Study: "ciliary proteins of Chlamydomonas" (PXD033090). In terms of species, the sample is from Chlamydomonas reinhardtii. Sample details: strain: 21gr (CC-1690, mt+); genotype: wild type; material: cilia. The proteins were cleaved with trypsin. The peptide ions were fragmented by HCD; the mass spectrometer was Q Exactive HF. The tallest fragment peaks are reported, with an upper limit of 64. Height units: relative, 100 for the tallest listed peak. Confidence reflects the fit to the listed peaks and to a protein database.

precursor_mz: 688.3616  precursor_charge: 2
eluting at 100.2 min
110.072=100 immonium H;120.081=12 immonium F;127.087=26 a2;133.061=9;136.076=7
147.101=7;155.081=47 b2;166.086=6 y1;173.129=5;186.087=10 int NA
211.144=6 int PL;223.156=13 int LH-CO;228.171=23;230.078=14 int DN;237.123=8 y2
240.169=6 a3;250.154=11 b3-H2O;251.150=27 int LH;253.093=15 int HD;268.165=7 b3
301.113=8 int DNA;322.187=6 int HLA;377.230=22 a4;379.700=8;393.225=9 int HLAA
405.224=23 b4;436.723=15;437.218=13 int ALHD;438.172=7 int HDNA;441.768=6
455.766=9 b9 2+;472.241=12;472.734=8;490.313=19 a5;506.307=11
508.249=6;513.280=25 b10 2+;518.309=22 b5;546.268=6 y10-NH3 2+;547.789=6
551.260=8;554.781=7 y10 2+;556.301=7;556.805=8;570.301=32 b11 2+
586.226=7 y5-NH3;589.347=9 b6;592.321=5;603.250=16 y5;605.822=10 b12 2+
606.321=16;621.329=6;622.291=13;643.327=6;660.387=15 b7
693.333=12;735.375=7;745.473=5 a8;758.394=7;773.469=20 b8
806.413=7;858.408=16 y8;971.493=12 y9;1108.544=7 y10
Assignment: GPLHLAALHDNAF (99%)
Molecular formula: C63H94N18O17 | Monoisotopic mass: 1374.7044 Da | Precursor error: +3.1 ppm | Backbone bonds with an ion: 11 of 12 | Observed mass: 1374.709 Da | Stretches of unproven order: G1-P2